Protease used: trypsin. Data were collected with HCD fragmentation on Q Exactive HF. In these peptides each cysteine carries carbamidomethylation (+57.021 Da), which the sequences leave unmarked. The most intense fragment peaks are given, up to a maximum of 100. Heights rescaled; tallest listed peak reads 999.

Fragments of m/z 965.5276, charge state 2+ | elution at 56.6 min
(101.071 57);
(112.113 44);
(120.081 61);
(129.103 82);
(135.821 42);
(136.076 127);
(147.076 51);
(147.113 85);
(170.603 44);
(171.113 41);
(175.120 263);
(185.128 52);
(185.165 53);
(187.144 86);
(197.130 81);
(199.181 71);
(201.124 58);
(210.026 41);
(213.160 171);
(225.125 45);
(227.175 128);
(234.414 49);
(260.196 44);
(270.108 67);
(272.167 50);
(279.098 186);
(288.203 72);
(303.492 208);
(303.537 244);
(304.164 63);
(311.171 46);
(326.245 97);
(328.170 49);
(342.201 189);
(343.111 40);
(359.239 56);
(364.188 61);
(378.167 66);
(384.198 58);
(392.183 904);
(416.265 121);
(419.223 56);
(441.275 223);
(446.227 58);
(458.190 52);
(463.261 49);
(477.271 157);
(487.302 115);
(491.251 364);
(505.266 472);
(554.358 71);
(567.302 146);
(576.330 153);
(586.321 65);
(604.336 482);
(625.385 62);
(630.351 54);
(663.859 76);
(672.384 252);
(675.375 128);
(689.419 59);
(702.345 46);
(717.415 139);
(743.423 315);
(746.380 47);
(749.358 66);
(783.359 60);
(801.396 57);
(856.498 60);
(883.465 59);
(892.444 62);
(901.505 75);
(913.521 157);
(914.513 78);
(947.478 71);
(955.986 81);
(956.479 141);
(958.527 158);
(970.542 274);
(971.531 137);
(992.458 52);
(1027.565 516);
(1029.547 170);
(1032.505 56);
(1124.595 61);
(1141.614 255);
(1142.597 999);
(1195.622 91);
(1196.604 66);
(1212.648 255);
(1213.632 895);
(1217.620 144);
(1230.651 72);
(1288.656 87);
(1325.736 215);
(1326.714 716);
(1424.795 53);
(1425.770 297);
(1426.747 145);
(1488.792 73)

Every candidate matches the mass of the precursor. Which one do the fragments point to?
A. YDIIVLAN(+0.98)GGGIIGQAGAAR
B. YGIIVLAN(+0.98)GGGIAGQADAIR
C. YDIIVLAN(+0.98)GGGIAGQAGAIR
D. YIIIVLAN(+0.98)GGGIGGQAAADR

C fits best. b and y ions with a match: 16 for A, 5 for B, 21 for C and 1 for D.

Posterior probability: 0.98
What each peak is: 101.071 -> imm Q; 136.076 -> imm Y; 171.113 -> internal GI; 175.120 -> y1; 185.128 -> internal LA; 185.165 -> internal IV-CO; 199.181 -> internal II-CO; 213.160 -> internal IV; 227.175 -> internal II; 279.098 -> b2; 288.203 -> y2; 326.245 -> internal IIV; 342.201 -> internal DII; 359.239 -> y3; 364.188 -> a3; 392.183 -> b3; 416.265 -> y4; 441.275 -> internal DIIV; 477.271 -> a4; 487.302 -> y5; 505.266 -> b4; 586.321 -> b5-H2O; 604.336 -> b5; 663.859 -> y15++; 672.384 -> y7; 689.419 -> a6; 717.415 -> b6; 743.423 -> y8; 856.498 -> y9; 913.521 -> y10; 970.542 -> y11; 1027.565 -> y12; 1142.597 -> y13; 1196.604 -> y14-NH3; 1213.632 -> y14; 1326.714 -> y15; 1425.770 -> y16; 1426.747 -> b15-NH3